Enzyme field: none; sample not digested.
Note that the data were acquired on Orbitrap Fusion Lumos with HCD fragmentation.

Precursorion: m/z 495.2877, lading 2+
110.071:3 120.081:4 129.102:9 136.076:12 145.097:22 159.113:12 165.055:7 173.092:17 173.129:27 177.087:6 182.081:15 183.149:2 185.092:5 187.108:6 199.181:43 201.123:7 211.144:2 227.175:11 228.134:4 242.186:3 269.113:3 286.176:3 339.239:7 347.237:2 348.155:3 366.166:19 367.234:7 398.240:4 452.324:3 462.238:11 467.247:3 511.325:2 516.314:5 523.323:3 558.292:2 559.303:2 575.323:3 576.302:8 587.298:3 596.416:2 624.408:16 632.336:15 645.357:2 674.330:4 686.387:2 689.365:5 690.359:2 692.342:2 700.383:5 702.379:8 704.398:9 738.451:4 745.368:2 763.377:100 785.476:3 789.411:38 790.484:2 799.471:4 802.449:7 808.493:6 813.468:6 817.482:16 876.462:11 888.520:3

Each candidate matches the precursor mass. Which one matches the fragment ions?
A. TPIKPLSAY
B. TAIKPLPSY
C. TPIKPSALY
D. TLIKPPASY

Answer: B
b and y ions matched in the spectrum: 3 for A, 12 for B, 3 for C and 4 for D.

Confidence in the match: 0.99
Peak identities: 136.076 (immonium Y), 145.097 (a2), 173.092 (b2), 182.081 (y1), 269.113 (y2), 286.176 (b3), 339.239 (int IKP), 348.155 (y3-H2O), 366.166 (y3), 452.324 (int IKPL), 511.325 (b5), 558.292 (y5-H2O), 576.302 (y5), 596.416 (a6), 624.408 (b6), 686.387 (y6-H2O), 704.398 (y6), 790.484 (b8-H2O), 799.471 (y7-H2O), 808.493 (b8), 817.482 (y7), 888.520 (y8)